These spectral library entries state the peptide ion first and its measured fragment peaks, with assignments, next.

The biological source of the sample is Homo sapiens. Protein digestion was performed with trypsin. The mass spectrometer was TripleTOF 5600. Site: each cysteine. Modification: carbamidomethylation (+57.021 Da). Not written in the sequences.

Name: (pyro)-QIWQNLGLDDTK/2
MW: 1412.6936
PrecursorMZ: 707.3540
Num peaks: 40
86.0947 39 immonium L/I
120.0810 24
129.0996 17
159.0919 70 immonium W
170.0566 19
187.0856 39
201.1210 19
204.1085 21
232.1099 28
233.1606 16
248.1553 21
298.1073 24
315.1437 44 internal WQ
363.1820 21 y3
396.1902 19
401.1884 20
411.1985 56 b3
412.1670 19
428.2264 23 internal IWQ
478.1992 20
478.2127 31 y4
478.2281 22
539.2436 17
591.2974 17 y5
595.2966 16 y10++
636.2769 21 b5-NH3
648.3160 100 y6
648.3381 24
653.3095 29 b5
761.4041 49 y7
766.3749 29 b6
858.4337 17 y8-NH3
868.3847 19
875.4150 21
875.4398 27 y8
875.4563 75
967.4518 19
986.4735 19 y9-NH3
986.5005 36
1003.5106 19 y9
How sure: confident, 99%

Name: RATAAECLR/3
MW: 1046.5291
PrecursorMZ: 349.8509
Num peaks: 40
86.0967 5 immonium L/I
101.0729 5
102.0533 9
129.1025 7
175.1203 11 y1
201.0884 5 internal AE
236.1382 6 b5++
272.0658 6
288.2032 22 y2
289.1445 6 y4++
300.6623 7 b6++
311.1810 9 b3-H2O
314.8501 12
324.6610 8 y5++
329.1859 10
329.1997 10 b3
356.2085 7
358.1980 6
372.2354 17 a4
382.2249 6 b4-H2O
400.2332 100 b4
404.2636 14
407.7370 20
408.2516 6
431.5472 19
443.2651 10
443.2816 6
448.2122 19
448.2366 75 y3
449.2511 7
467.2597 5
471.2665 78 b5
472.2452 13
559.2631 20 y4-H2O
559.2823 16
577.2798 66 y4
600.3088 9 b6
630.3011 7 y5-H2O
648.2929 6
648.3162 16 y5
How sure: confident, 99%